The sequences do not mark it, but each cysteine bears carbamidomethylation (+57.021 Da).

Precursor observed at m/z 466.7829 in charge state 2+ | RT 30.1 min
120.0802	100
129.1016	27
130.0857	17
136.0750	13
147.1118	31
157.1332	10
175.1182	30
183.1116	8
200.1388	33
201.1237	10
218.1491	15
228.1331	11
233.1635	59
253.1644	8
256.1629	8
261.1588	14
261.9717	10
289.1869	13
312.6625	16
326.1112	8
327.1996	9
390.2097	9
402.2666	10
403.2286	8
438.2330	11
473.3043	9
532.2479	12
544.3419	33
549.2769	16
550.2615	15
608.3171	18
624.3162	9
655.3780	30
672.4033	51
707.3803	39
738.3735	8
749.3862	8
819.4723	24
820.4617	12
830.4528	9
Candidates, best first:
  IFQAALAAK, probability 0.99
Modified residues: none
Calculated mass: 931.5491 Da
Intensity explained: 63%
Cleavages seen: 8 of 8
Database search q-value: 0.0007
Measured neutral mass: 931.551 Da
Order not shown by the fragments: none
Interpreted peaks:
m/z 120.0802: immonium F
m/z 129.1016: y1-H2O+
m/z 130.0857: y1-NH3+
m/z 147.1118: y1+
m/z 200.1388: y2-H2O+
m/z 201.1237: y2-NH3+
m/z 218.1491: y2+
m/z 233.1635: a2+
m/z 256.1629: AAL internal
m/z 261.1588: b2+
m/z 289.1869: y3+
m/z 327.1996: AALA internal
m/z 402.2666: y4+
m/z 473.3043: y5+
m/z 544.3419: y6+
m/z 655.3780: y7-NH3+
m/z 672.4033: y7+
m/z 819.4723: y8+

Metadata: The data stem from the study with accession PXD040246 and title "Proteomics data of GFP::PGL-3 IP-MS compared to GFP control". Species sampled: Caenorhabditis elegans. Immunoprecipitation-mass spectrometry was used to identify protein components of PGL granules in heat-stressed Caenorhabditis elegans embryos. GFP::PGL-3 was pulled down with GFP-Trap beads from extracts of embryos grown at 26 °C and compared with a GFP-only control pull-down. The sample: material: embryos; treatment: heat stress (26 °C); extract: GFP-Trap immunoprecipitation. Digested with trypsin. The mass spectrometer used was Orbitrap Exploris 480, with HCD as the fragmentation method.